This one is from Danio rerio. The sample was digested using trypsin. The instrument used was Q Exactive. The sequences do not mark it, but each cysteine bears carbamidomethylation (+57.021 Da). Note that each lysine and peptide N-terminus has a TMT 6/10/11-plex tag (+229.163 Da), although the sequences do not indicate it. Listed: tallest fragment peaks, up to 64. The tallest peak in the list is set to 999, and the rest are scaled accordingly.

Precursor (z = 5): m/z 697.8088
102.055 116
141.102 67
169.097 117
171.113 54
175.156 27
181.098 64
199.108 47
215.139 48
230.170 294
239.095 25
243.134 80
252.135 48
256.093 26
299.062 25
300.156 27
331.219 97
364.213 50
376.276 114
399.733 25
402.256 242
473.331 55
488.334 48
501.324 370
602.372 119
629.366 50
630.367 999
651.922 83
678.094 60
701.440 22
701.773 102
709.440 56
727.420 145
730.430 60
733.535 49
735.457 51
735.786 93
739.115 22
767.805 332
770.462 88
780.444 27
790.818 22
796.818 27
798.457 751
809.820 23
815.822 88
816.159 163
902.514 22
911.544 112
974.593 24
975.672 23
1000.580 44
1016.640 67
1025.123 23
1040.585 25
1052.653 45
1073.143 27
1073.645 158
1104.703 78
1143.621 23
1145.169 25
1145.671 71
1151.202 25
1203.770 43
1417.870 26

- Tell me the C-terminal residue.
  The residue is lysine (K).

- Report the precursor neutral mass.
  (m/z − 1.00728) × 5 = 3484.008 Da.

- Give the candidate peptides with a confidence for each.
  TAVEPALEGSPTAGSLKDVVEELKK
Confidence in the match: near certain
Not ruled out: none

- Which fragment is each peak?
  630.367 b4+; 798.457 b6+; 501.324 b3+; 767.805 y15+++; 230.170 whole tag; 402.256 b2+; 816.159 y17+++ M+1; 727.420 b5+; 602.372 a4+; 169.097 internal PA; 102.055 E immonium; 376.276 y1+; 911.544 b7+; 701.773 y13+++; 331.219 b1+; 735.786 y14+++ M+1; 815.822 y17+++; 770.462 a6+; 651.922 y7++; 243.134 internal LE; 1104.703 y5+; 141.102 internal PA-CO; 1016.640 y12++; 181.098 internal PT-H2O; 678.094 y12+++; 709.440 y8++; 473.331 a3+; 171.113 internal AV; 735.457 y14+++; 733.535 y2+; 488.334 y4++; 215.139 internal LE-CO; 199.108 internal PT; 1203.770 y6+; 780.444 b6-H2O+; 300.156 internal AVE; 796.818 y16+++; 1417.870 y8+; 1151.202 y15++; 1040.585 b8+; 975.672 y4+

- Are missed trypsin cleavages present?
  Missed cleavages: 2; C-terminal to K17 and K24.

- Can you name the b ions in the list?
  b1, b2, b3, b4, b5, b6, b7 and b8.

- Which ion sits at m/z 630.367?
  For m/z 630.367, the assignment is b4+: the first 4 residues (TAVE), charge 1+.